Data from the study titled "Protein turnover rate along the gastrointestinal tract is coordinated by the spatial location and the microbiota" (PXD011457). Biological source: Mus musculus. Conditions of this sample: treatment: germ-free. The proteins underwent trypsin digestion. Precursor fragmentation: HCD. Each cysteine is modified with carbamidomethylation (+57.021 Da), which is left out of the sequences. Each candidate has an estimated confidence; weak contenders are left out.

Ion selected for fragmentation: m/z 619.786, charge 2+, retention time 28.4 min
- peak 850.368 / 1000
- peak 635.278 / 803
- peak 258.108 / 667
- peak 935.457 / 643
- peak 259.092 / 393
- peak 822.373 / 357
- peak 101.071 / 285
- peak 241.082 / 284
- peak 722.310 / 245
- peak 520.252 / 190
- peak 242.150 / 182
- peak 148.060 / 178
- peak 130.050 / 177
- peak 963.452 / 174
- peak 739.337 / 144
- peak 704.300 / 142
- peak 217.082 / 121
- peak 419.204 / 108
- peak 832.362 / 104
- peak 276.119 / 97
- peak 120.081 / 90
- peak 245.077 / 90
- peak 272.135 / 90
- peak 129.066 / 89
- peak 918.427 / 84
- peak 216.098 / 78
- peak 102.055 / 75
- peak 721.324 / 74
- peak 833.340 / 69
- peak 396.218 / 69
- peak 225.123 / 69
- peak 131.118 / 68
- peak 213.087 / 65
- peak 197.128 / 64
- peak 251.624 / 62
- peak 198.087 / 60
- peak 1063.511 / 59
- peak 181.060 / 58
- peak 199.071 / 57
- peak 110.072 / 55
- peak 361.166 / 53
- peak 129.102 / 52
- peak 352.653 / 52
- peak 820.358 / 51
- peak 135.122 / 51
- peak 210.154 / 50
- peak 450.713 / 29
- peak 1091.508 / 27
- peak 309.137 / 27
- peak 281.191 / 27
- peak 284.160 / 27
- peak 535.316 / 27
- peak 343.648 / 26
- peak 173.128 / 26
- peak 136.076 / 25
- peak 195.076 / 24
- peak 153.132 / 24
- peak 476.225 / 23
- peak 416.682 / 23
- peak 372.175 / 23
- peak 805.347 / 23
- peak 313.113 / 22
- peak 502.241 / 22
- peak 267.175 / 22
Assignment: RDFTDSQLQE [0.99]
Monoisotopic mass: 1237.5575 Da; Cleavages seen: 8 of 9; Termini: one end was not made by the enzyme; Residues whose order the peaks leave open: R1-D2
Fragment ions: 850.368 -> b7; 635.278 -> b5; 258.108 -> y2-H2O; 935.457 -> a8; 259.092 -> y2-NH3; 822.373 -> a7; 101.071 -> imm Q; 722.310 -> b6; 520.252 -> b4; 242.150 -> internal QL; 148.060 -> y1; 130.050 -> y1-H2O; 963.452 -> b8; 704.300 -> b6-H2O; 217.082 -> internal TD; 419.204 -> b3; 832.362 -> b7-H2O; 276.119 -> y2; 120.081 -> imm F; 272.135 -> b2; 216.098 -> internal SQ; 102.055 -> imm E; 833.340 -> b7-NH3; 198.087 -> internal SQ-H2O; 1063.511 -> a9; 199.071 -> internal TD-H2O; 352.653 -> b6-H2O++; 1091.508 -> b9; 309.137 -> b5-H2O++; 416.682 -> b7-H2O++; 372.175 -> y3-NH3; 502.241 -> b4-H2O